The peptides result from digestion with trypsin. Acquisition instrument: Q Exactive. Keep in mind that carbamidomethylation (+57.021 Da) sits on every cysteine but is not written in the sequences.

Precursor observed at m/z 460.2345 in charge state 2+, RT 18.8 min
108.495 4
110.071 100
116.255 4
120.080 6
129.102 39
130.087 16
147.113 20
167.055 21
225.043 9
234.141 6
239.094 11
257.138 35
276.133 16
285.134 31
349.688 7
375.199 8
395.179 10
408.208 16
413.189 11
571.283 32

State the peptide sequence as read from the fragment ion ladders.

The neutral mass of the precursor (m/z 460.2345, 2+) is 918.454 Da.

y-ion series, C-terminus onward, starting at 19.018 (water plus a proton):
y1 147.113: +128.095 = K
y2 234.141: +87.028 = S
y4 408.208: +174.067 = a mass that would fit S + S
Last y ion to MH+: 511.25 = a gap that this step does not resolve

Take a proton (1.007) as the start and read the b series from the N-terminus:
b2 285.134: +284.127 = a gap that may be F + H (this step gives no order)
b3 413.189: +128.055 = Q

Given the precursor mass, the b ion at 413.189 and the y ion at 408.208 break bonds that are 99.07 apart: V

Sequence with mass gaps: [284.127]QV[174.067]SK.

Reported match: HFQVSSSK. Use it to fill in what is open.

The gap of 284.127 is HF, calculated 284.127.
The gap of 174.067 is SS, calculated 174.064.
Total: 918.456 Da calculated, 918.454 Da from the precursor.

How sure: 99%
Interpreted peaks: 110.071 H immonium | 120.080 F immonium | 129.102 y1-H2O | 130.087 y1-NH3 | 147.113 y1 | 234.141 y2 | 257.138 a2 | 276.133 internal FQ | 285.134 b2 | 375.199 internal FQV | 395.179 b3-H2O | 408.208 y4 | 413.189 b3